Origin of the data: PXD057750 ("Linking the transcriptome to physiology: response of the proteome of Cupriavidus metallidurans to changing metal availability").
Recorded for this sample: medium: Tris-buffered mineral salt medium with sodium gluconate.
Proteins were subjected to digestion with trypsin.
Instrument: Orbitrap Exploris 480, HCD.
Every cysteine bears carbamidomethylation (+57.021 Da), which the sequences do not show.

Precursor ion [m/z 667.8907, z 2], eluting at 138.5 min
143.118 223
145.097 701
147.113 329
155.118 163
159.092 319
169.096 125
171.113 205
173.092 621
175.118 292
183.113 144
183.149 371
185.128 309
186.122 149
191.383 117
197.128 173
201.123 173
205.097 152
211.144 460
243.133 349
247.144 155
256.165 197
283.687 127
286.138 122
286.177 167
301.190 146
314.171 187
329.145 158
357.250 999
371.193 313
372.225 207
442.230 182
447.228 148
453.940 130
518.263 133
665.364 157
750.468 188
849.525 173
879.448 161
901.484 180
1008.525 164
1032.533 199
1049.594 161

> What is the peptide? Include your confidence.
TALEAVFFVPLK - 0.99

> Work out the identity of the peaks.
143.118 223 ?
145.097 701 a2
147.113 329 y1
155.118 163 ?
159.092 319 ?
169.096 125 ?
171.113 205 ?
173.092 621 b2
175.118 292 ?
183.113 144 ?
183.149 371 ?
185.128 309 ?
186.122 149 ?
191.383 117 ?
197.128 173 ?
201.123 173 ?
205.097 152 ?
211.144 460 ?
243.133 349 ?
247.144 155 ?
256.165 197 ?
283.687 127 ?
286.138 122 ?
286.177 167 b3
301.190 146 ?
314.171 187 int. ALE
329.145 158 ?
357.250 999 y3
371.193 313 ?
372.225 207 ?
442.230 182 ?
447.228 148 int. EAVF
453.940 130 ?
518.263 133 ?
665.364 157 ?
750.468 188 ?
849.525 173 y7
879.448 161 ?
901.484 180 ?
1008.525 164 ?
1032.533 199 ?
1049.594 161 y9

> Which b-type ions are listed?
b2 and b3.